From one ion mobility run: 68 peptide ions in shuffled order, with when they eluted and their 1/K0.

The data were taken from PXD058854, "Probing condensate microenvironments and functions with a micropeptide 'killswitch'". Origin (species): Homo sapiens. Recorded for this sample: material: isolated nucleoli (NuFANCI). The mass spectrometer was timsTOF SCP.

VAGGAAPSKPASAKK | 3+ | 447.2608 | 10.6 min | 0.744
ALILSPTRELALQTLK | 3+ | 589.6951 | 44.1 min | 0.869
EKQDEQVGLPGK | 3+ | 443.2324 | 16.0 min | 0.800
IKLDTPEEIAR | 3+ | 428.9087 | 28.2 min | 0.743
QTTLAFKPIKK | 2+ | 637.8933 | 20.7 min | 0.955
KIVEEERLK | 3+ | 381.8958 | 12.9 min | 0.702
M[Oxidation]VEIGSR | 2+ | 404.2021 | 14.0 min | 0.720
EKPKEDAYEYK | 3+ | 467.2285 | 11.7 min | 0.769
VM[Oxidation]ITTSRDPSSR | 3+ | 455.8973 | 13.5 min | 0.729
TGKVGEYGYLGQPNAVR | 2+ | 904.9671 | 26.2 min | 1.098
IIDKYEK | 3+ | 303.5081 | 11.9 min | 0.662
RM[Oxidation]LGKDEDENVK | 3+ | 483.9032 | 11.0 min | 0.780
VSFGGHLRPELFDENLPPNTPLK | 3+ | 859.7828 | 43.3 min | 1.005
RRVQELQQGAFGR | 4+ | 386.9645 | 16.8 min | 0.757
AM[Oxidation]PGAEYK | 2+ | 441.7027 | 11.4 min | 0.770
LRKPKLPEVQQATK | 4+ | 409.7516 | 17.9 min | 0.740
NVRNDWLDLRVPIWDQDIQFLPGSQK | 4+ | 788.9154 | 58.9 min | 0.998
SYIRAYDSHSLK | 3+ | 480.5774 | 18.0 min | 0.795
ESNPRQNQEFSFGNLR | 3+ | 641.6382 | 31.8 min | 0.833
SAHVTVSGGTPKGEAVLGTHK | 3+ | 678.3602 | 17.4 min | 0.966
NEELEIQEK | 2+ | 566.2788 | 19.7 min | 0.884
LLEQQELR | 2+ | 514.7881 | 21.4 min | 0.857
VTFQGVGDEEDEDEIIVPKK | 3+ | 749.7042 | 35.9 min | 0.963
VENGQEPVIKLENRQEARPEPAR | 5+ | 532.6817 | 21.0 min | 0.841
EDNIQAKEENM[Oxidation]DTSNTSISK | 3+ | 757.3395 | 14.4 min | 0.907
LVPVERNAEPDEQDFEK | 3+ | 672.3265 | 25.7 min | 0.831
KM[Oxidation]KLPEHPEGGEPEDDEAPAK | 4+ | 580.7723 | 13.4 min | 0.840
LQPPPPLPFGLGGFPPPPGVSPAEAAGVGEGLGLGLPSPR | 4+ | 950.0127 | 63.0 min | 1.228
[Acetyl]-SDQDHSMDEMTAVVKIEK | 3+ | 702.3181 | 36.3 min | 0.954
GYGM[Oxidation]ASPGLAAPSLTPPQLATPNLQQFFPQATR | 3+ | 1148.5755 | 59.6 min | 1.174
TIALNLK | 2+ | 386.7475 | 29.5 min | 0.742
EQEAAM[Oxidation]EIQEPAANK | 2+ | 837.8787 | 17.2 min | 1.039
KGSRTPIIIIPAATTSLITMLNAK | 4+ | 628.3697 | 58.4 min | 0.960
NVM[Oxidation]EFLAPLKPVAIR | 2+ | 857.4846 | 44.8 min | 1.141
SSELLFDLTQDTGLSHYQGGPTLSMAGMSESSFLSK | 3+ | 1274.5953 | 59.6 min | 1.257
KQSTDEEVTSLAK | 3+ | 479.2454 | 17.7 min | 0.766
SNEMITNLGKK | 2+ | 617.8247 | 20.1 min | 0.940
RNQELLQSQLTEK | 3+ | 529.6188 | 23.2 min | 0.804
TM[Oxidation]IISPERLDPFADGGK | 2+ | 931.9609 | 42.0 min | 1.147
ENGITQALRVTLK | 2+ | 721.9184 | 37.4 min | 1.024
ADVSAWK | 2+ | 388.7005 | 17.6 min | 0.696
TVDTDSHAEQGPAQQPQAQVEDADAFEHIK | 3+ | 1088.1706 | 30.5 min | 1.126
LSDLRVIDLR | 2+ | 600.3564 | 35.9 min | 0.949
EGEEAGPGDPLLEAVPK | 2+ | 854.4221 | 40.5 min | 1.074
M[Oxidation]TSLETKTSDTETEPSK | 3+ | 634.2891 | 13.4 min | 0.854
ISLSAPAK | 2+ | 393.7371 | 20.7 min | 0.717
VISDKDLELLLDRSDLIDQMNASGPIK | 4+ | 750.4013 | 54.1 min | 0.978
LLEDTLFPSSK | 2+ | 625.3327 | 39.9 min | 0.932
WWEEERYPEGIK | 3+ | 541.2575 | 31.8 min | 0.778
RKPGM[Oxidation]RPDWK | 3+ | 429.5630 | 11.0 min | 0.717
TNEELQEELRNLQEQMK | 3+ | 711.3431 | 42.9 min | 0.916
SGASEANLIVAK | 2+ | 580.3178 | 24.6 min | 0.891
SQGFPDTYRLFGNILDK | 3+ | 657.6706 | 50.8 min | 0.866
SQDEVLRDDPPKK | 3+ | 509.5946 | 13.2 min | 0.762
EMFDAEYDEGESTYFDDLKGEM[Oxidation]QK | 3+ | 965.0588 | 44.7 min | 1.088
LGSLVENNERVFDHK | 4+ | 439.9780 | 26.4 min | 0.722
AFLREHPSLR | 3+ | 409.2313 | 19.7 min | 0.759
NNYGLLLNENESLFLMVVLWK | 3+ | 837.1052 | 64.3 min | 1.084
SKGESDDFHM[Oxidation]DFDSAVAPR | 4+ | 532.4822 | 26.3 min | 0.835
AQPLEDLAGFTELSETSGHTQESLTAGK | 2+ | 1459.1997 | 46.9 min | 1.423
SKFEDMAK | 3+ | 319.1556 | 13.9 min | 0.675
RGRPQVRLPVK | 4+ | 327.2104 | 16.0 min | 0.703
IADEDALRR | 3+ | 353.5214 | 14.7 min | 0.683
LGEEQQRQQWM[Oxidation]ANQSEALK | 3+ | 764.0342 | 22.1 min | 0.892
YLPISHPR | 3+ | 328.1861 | 18.0 min | 0.689
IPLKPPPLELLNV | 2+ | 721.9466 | 56.5 min | 1.012
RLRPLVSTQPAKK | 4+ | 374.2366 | 13.4 min | 0.725
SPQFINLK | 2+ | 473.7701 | 31.8 min | 0.807